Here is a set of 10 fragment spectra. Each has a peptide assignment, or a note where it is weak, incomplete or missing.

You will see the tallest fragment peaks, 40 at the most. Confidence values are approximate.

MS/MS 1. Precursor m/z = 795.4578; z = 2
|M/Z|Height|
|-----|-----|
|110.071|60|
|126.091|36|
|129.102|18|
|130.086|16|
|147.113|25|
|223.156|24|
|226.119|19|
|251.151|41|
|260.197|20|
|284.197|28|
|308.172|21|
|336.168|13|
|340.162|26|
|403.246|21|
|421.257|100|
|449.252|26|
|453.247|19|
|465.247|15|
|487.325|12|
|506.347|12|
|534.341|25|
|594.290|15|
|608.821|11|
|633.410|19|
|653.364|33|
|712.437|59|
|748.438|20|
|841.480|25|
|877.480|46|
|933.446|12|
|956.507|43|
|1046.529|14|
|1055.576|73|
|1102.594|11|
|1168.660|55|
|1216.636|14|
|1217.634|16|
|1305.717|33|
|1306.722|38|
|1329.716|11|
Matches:
#1 (ac)-LKHLVDEPQNLIK picked at isotope +1, 99%
Calculated monoisotopic mass: 1587.8984 Da
Intensity explained: 88%
Cleavages seen: 10 of 12
Residues the ladder does not order: L1-K2, P8-Q9
Ions assigned:
110.071: imm(H)
129.102: y1-18
130.086: y1-17
147.113: y1
223.156: internal-HL-28
226.119: internal-PQ
251.151: internal-HL
260.197: y2
284.197: b2
340.162: internal-PQN
403.246: b3-18
421.257: b3
453.247: internal-PQNL
465.247: internal-HLVD
487.325: y4
506.347: a4
534.341: b4
608.821: b10^2+
633.410: b5
653.364: y11^2+
712.437: y6
748.438: b6
841.480: y7
877.480: b7
956.507: y8
1055.576: y9
1102.594: b9
1168.660: y10
1216.636: b10
1217.634: b10 isotope
1305.717: y11
1306.722: y11 isotope
1329.716: b11

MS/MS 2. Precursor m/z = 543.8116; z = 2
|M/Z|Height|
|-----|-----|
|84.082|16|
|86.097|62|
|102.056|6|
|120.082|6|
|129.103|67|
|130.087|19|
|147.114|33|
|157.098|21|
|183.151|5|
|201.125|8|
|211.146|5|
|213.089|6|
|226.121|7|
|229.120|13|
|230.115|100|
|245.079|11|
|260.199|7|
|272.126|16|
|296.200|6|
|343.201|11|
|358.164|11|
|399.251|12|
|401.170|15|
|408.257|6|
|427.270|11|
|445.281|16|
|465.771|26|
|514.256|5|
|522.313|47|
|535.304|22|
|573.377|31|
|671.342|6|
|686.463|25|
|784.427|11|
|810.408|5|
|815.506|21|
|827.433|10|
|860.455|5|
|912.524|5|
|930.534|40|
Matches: no confident match

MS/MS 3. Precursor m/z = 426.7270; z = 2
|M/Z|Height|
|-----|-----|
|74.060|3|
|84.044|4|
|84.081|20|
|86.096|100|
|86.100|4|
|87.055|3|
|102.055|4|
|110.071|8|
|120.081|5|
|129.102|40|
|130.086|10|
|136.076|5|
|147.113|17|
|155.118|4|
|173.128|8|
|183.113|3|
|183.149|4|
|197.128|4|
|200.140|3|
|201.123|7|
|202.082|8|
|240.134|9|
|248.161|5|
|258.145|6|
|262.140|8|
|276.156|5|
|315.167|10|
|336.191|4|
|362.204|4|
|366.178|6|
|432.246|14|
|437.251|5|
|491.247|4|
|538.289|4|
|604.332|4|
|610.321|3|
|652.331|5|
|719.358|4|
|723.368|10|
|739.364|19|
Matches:
#1 ISNYN(deam)IK, 95%
Calculated monoisotopic mass: 851.4389 Da
Intensity explained: 66%
Cleavages seen: 4 of 6
Residues the ladder does not order: Y4-I6
Ions assigned:
84.081: imm(K-17)
86.096: imm(L/I)
87.055: imm(N)
129.102: y1-18
130.086: y1-17
136.076: imm(Y)
147.113: y1
173.128: a2
183.113: b2-18
201.123: b2
202.082: internal-SN
315.167: b3
538.289: y4
652.331: y5
739.364: y6

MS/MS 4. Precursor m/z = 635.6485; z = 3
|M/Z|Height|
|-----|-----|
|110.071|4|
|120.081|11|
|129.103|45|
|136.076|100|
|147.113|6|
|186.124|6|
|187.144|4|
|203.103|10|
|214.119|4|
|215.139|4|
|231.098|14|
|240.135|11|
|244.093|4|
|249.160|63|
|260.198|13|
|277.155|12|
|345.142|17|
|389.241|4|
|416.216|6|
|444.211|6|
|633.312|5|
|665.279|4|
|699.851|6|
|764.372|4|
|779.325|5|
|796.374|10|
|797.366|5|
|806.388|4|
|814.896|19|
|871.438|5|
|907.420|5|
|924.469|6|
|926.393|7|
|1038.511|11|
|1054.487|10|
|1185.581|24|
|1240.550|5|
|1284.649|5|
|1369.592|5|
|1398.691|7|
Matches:
#1 YLTENVFNKYDQ(deam)EKL, 99%
Calculated monoisotopic mass: 1903.9204 Da
Intensity explained: 78%
Cleavages seen: 12 of 14
Residues the ladder does not order: D11-Q12, K14-L15
Ions assigned:
120.081: imm(F)
136.076: imm(Y)
186.124: internal-NV-28
187.144: internal-LT-28
203.103: internal-TE-28
214.119: internal-NV
215.139: internal-LT
231.098: internal-TE
244.093: internal-EN
249.160: a2
260.198: y2
277.155: b2
345.142: internal-TEN
389.241: y3
444.211: internal-TENV
633.312: y5
699.851: y11^2+
764.372: y12^2+
796.374: y6
797.366: y6 isotope
806.388: y13-17^2+
814.896: y13^2+
871.438: y14^2+
924.469: y7
1038.511: y8
1185.581: y9
1284.649: y10
1398.691: y11

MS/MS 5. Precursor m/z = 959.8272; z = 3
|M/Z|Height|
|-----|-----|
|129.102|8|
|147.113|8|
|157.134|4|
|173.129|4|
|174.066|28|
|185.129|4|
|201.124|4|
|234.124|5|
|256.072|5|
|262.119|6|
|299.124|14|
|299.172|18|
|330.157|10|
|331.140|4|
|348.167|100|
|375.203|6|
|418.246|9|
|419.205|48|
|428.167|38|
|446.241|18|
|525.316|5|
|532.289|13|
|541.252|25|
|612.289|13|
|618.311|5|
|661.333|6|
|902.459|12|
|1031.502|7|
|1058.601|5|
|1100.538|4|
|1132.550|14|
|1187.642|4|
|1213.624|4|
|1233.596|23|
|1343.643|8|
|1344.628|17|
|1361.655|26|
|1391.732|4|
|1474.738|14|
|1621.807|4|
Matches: not identified

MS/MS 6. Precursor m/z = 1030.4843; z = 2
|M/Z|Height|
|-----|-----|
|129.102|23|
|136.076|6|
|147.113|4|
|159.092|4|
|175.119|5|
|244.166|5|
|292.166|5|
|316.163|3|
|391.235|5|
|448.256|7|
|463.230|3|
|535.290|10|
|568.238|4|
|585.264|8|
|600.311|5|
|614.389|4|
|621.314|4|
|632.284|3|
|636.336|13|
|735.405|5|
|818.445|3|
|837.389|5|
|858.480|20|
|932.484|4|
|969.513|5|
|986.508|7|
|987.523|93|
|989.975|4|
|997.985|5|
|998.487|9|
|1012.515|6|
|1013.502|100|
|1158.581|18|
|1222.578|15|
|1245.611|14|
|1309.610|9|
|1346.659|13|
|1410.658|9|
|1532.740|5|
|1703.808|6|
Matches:
#1 YKGNWTSPENM(ox)VTSGPFK picked at isotope +1, 99%
Calculated monoisotopic mass: 2057.9517 Da
Intensity explained: 43%
Cleavages seen: 11 of 17
Residues the ladder does not order: Y1-K2, G3-N4, P8-M11, P16-F17
Ions assigned:
129.102: y1-18
136.076: imm(Y)
147.113: y1
159.092: imm(W)
292.166: b2
391.235: y3
448.256: y4
463.230: b4
535.290: y5
632.284: b5-17
636.336: y6
735.405: y7
818.445: y8-64
837.389: b7
932.484: y9-64
997.985: precursor-64^2+
998.487: precursor-64^2+ isotope
1158.581: y11-64
1222.578: y11
1245.611: y12-64
1309.610: y12
1346.659: y13-64
1410.658: y13
1532.740: y14-64
1703.808: y16-64

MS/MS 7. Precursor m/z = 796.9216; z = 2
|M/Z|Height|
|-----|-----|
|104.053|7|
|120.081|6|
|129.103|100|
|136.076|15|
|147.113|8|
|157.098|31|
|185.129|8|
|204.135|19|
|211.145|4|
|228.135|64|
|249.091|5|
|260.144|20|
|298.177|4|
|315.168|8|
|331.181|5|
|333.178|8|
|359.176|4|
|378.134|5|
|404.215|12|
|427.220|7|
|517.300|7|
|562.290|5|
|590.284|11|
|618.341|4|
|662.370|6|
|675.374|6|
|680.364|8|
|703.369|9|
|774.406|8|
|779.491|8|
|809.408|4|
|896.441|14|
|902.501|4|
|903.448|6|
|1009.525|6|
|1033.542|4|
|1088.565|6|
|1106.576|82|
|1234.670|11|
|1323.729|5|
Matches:
#1 (ac)-IAMKPLSEYLAEGK picked at isotope +1, 90%
Calculated monoisotopic mass: 1590.8327 Da
Intensity explained: 63%
Cleavages seen: 11 of 13
Residues the ladder does not order: I1-M3
Ions assigned:
104.053: imm(M)
129.103: y1-18
136.076: imm(Y)
147.113: y1
204.135: y2
298.177: internal-PLS
315.168: y3-18
331.181: internal-AMK
333.178: y3
404.215: y4
427.220: internal-PLSE
517.300: y5
590.284: internal-PLSEY
680.364: y6
703.369: internal-PLSEYL
809.408: y7
896.441: y8
1009.525: y9
1088.565: y10-18
1106.576: y10
1234.670: y11

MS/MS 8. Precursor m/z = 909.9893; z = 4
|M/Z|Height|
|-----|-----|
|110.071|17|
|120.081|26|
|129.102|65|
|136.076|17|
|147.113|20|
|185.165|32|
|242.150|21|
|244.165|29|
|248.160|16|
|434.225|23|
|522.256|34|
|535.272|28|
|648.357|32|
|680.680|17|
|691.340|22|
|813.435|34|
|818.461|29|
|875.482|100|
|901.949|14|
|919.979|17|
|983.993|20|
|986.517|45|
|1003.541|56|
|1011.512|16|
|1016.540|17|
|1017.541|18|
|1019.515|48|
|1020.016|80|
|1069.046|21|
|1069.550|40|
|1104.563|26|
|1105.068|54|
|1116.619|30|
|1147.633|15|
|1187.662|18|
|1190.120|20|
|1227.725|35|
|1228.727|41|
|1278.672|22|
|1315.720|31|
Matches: unidentified

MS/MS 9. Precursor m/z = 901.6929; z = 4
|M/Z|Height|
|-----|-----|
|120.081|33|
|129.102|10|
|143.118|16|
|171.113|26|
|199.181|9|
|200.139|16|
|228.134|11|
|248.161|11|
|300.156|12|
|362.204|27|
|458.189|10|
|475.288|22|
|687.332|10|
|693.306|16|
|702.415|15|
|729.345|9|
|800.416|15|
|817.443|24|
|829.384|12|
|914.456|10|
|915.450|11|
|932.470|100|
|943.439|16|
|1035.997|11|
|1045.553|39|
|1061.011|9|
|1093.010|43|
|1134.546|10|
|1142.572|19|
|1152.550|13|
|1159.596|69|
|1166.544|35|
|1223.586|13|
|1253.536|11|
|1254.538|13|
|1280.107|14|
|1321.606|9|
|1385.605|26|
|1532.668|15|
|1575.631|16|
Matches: not identified

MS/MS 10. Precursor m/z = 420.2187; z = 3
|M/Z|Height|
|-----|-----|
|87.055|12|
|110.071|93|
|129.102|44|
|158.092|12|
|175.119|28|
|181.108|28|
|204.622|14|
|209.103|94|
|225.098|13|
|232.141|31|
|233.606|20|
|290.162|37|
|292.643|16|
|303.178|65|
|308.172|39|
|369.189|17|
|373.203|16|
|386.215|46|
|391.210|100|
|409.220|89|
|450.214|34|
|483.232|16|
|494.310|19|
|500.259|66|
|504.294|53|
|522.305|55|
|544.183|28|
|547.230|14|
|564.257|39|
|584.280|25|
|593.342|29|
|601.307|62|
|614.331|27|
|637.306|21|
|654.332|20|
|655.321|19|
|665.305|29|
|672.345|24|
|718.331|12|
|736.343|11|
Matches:
#1 HAVTIATNM(ox)AGR picked at isotope +1, 99%
Calculated monoisotopic mass: 1256.6296 Da
Intensity explained: 79%
Cleavages seen: 10 of 11
Residues the ladder does not order: H1-A2
Ions assigned:
87.055: imm(N)
110.071: imm(H)
158.092: y1-17
175.119: y1
181.108: a2
209.103: b2
232.141: y2
290.162: b3-18
303.178: y3
308.172: b3
386.215: y4-64
391.210: b4-18
409.220: b4
450.214: y4
494.310: a5
500.259: y5-64
504.294: b5-18
522.305: b5
547.230: y5-17
564.257: y5
593.342: b6
601.307: y6-64
665.305: y6
672.345: y7-64
718.331: y7-18
736.343: y7

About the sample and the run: Species of origin: Borreliella burgdorferi.